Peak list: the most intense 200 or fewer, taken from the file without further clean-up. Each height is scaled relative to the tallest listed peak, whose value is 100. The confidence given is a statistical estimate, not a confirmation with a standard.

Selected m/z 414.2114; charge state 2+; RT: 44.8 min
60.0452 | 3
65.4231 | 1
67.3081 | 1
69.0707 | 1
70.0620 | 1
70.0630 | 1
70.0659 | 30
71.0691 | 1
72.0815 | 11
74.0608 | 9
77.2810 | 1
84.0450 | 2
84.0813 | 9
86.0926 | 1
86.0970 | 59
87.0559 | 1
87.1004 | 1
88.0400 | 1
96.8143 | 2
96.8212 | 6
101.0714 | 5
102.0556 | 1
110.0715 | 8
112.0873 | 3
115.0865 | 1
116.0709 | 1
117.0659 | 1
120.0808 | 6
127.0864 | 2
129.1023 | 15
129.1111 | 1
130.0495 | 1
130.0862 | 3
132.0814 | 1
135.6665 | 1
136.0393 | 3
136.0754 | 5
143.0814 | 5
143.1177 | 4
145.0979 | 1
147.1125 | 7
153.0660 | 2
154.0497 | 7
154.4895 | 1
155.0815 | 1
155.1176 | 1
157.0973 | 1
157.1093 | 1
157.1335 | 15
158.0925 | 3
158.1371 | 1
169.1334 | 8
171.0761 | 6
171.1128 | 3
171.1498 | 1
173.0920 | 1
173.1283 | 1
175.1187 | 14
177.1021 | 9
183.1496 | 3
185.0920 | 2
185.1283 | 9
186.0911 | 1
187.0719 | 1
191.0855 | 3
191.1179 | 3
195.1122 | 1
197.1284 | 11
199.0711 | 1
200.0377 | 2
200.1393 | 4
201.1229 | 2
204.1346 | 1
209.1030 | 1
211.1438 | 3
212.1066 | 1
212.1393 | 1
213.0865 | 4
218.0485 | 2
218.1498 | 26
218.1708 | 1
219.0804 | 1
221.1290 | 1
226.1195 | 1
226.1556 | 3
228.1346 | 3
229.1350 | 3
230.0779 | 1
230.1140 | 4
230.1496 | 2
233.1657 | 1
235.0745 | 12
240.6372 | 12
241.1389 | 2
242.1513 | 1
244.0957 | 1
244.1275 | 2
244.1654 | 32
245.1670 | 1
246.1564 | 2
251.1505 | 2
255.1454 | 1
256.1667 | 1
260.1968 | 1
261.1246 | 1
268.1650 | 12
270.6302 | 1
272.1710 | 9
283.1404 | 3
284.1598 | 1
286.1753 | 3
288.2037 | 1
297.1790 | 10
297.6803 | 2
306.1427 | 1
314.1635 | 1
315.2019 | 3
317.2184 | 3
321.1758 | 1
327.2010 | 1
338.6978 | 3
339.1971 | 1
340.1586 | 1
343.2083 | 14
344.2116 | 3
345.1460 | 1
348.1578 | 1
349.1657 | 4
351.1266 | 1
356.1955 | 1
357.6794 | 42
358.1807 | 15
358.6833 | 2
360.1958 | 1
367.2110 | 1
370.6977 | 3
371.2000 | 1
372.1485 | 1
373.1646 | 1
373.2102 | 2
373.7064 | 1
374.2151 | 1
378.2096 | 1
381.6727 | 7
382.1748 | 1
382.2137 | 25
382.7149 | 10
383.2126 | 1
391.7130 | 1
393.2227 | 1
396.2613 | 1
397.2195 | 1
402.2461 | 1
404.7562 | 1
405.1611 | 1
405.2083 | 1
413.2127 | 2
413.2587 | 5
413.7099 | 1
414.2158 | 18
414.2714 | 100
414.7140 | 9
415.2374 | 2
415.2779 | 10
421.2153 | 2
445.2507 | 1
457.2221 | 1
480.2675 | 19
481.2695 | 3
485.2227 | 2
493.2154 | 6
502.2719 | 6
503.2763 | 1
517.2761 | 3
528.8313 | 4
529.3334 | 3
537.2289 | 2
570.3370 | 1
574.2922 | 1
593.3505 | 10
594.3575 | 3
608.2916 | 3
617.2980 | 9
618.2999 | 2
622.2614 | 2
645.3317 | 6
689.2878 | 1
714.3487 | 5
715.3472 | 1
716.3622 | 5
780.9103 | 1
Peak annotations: y1 +R at 175.12, y2 +P at 272.17, y3 +A at 343.21, y4 +H at 480.27, y4++ at 240.64, y5 +L at 593.35, y5++ at 297.18, y6++ +M[+15.9949] at 370.70, b2 +SM[+15.9949] at 235.07, b3 +L at 348.16, y1-H2O at 157.11, y1-NH3 at 158.09, y2-NH3 at 255.15, y6-CH4SO++ at 338.70, b2-CH4SO at 171.08, b3-CH4SO at 284.16, b4-CH4SO at 421.22, a1 at 60.05, p-CH4SO++ at 382.21, p-H2O++ at 405.21, p++ at 414.22, immonium P at 70.07, immonium L/I at 86.10, immonium H at 110.07, immonium R-NH3 at 112.09, immonium P isotope at 71.07, immonium L/I isotope at 87.10, y4++ isotope at 241.14, y5++ isotope at 297.68, y6-CH4SO++ isotope at 339.20, y3 isotope at 344.21, y6++ isotope at 371.20, p-CH4SO++ isotope at 382.71, p-CH4SO++ 2nd isotope at 383.21, p++ isotope at 414.71, y4 isotope at 481.27, y5 isotope at 594.36
Interpretation: SM[+15.9949]LHAPR
Confidence: secure, 99%
Not ruled out: none
Theoretical neutral mass: 826.4120 Da
Mass error: -4.5 ppm
Measured neutral mass: 826.408 Da
Order taken from the database: none
Probable second peptide in the scan: LPDQQAR (2+), giving b2 at 211.14, y2 at 246.16, y3 at 374.22, y4 at 502.27, y5 at 617.30, y6 at 714.35

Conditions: The sample: organism: Synechococcus; treatment: cyanophage infection. Protein digestion was performed with trypsin. Acquisition details: instrument Q Exactive, fragmentation HCD.